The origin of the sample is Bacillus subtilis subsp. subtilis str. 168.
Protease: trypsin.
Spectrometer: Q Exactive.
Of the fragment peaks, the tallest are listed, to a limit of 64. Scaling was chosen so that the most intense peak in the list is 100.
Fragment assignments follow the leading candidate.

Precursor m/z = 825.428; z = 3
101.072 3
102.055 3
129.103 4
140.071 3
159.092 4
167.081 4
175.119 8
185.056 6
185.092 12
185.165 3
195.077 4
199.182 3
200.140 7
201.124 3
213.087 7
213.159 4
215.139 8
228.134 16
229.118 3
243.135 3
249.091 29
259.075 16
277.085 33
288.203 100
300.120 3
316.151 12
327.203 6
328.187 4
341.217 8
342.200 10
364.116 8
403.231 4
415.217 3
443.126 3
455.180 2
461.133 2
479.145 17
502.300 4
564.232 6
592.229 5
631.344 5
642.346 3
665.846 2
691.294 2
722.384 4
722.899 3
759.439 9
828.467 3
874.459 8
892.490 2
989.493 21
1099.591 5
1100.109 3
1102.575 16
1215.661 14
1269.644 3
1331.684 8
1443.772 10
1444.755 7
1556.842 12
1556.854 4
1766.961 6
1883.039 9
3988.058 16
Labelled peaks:
101.072 → imm. Q
102.055 → imm. E
175.119 → y1
185.165 → LV-CO internal
200.140 → VQ-CO internal
201.124 → DL-CO internal
213.087 → b2-CH4SO
213.159 → LV internal
228.134 → VQ internal
229.118 → DL internal
249.091 → a2
259.075 → b2-H2O
277.085 → b2
288.203 → y2
300.120 → b3-CH4SO
316.151 → SDL internal
327.203 → VQV internal
328.187 → DLV internal
341.217 → LVQ internal
342.200 → LLD internal
364.116 → b3
403.231 → y3
415.217 → SDLV internal
461.133 → b4-H2O
479.145 → b4
502.300 → y4
564.232 → a5
592.229 → b5
631.344 → y5
665.846 → y11++
691.294 → b6
722.384 → y12++
759.439 → y6
828.467 → y14++
874.459 → y7
892.490 → y15++
989.493 → y8
1099.591 → y19++
1102.575 → y9
1215.661 → y10
1443.772 → y12
1556.854 → y13
1766.961 → y15-NH3
1883.039 → y16
Match: M[Oxidation]ESDLVQVLLDLLDDKEVDLR
Assignment confidence: 99%
Molecular formula: C106H180N26O39S | Theoretical neutral mass: 2473.2622 Da | Intensity explained: 80% | Backbone bonds with an ion: 19 of 20 | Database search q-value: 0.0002 | Protein: Phosphoribosylamine--glycine ligase (purD, P12039) | Protein's organism: Bacillus subtilis | Neutral mass: 2473.262 Da | Order not shown by the fragments: M1-E2